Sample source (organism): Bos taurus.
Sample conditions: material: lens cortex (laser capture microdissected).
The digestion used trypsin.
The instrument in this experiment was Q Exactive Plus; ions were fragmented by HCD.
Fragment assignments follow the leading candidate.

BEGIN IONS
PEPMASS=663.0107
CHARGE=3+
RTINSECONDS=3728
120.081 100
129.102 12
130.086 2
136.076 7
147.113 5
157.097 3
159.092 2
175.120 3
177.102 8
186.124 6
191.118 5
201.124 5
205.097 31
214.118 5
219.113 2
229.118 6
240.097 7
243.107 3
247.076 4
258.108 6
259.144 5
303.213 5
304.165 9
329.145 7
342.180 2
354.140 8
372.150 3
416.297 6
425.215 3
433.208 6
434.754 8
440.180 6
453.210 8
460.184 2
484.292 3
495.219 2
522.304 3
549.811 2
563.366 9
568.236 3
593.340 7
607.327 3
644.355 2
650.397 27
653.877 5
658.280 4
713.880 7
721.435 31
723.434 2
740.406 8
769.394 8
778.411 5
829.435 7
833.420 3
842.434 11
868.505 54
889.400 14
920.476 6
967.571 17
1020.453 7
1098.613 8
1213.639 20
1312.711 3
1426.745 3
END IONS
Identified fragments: y_1 +K 147.113, y_2 +R 303.213, y_3 +I 416.297, y_4 +F 563.366, y_5 +S 650.397, y_6 +A 721.435, y_7 +F 868.505, y_7^2 434.754, y_8 +V 967.571, y_8^2 484.292, y_9 +M 1098.613, y_9^2 549.811, y_10 +D 1213.639, y_10^2 607.327, y_11 +V 1312.711, y_12 +N 1426.745, y_12^2 713.880, y_14^2 +EQ 842.434, y_16^2 +GV 920.476, b_2 +FG 205.097, b_3 +V 304.165, b_4 +E 433.208, b_8 889.400, b_9 +M 1020.453, y_1-H2O 129.102, y_1-NH3 130.086, y_13-NH3^2 769.394, y_14-H2O^2 833.420, b_6-NH3 658.280, a_2 177.102, int(GV) 157.097, int(NV-CO) 186.124, int(FA-CO) 191.118, int(VE-CO) 201.124, int(NV) 214.118, int(FA) 219.113, int(VE) 229.118, int(EQ-H2O) 240.097, int(QN) 243.107, int(DM) 247.076, int(EQ) 258.108, int(NVD) 329.145, int(QNV) 342.180, int(EQN-H2O) 354.140, int(EQN) 372.150, int(FASF) 453.210, int(NVDM) 460.184, imm F 120.081
Proposed peptide: FGVEQNVDMVFASFIRK
Conf.: very strong, 99%
PTMs: none | Monoisotopic mass: 1986.0033 Da | Matched intensity: 88% | Observed mass: 1986.010 Da | Order not fixed by the main ion series: none